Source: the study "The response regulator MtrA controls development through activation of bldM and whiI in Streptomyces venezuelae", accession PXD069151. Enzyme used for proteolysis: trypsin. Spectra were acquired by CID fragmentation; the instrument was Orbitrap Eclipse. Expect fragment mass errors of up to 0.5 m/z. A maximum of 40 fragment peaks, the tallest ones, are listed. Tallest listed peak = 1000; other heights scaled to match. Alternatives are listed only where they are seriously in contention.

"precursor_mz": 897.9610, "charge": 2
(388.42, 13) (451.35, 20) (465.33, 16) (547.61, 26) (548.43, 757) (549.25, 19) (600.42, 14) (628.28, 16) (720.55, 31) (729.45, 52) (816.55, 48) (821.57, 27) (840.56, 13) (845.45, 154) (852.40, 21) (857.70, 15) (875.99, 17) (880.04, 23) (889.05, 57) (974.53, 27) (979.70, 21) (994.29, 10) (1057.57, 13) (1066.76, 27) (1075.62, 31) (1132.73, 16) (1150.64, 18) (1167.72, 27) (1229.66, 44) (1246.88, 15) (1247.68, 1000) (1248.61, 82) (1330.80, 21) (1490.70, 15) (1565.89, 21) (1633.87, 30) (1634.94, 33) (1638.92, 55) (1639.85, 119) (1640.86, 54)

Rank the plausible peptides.
(tmtpro)-C(cam)YTSGTTGDPK(tmtpro) (confidence 0.99)

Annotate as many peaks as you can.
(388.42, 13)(unknown) (451.35, 20)(y(1)) (465.33, 16)(b(1)) (547.61, 26)(unknown) (548.43, 757)(y(2)) (549.25, 19)(y(2) iso1) (600.42, 14)(a(2)) (628.28, 16)(unknown) (720.55, 31)(y(4)) (729.45, 52)(b(3)) (816.55, 48)(b(4)) (821.57, 27)(y(5)) (840.56, 13)(unknown) (845.45, 154)(a(5)) (852.40, 21)(unknown) (857.70, 15)(unknown) (875.99, 17)(unknown) (880.04, 23)(unknown) (889.05, 57)(p-H2O 2+) (974.53, 27)(b(6)) (979.70, 21)(y(7)) (994.29, 10)(unknown) (1057.57, 13)(b(7)-H2O) (1066.76, 27)(y(8)) (1075.62, 31)(b(7)) (1132.73, 16)(b(8)) (1150.64, 18)(unknown) (1167.72, 27)(y(9)) (1229.66, 44)(b(9)-H2O) (1246.88, 15)(unknown) (1247.68, 1000)(b(9)) (1248.61, 82)(b(9) iso1) (1330.80, 21)(y(10)) (1490.70, 15)(unknown) (1565.89, 21)(unknown) (1633.87, 30)(unknown) (1634.94, 33)(unknown) (1638.92, 55)(unknown) (1639.85, 119)(unknown) (1640.86, 54)(unknown)

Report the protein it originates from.
Long-chain fatty acid--CoA ligase (DEJ47_18555, A0A5P2BDN8), residues 192 to 202 (shared; other genes: 5).

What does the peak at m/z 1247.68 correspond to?
m/z 1247.68 is due to b(9), that is, the first 9 residues (CYTSGTTGD), charge 1+.

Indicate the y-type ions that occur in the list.
y1, y2, y4, y5, y7, y8, y9 and y10.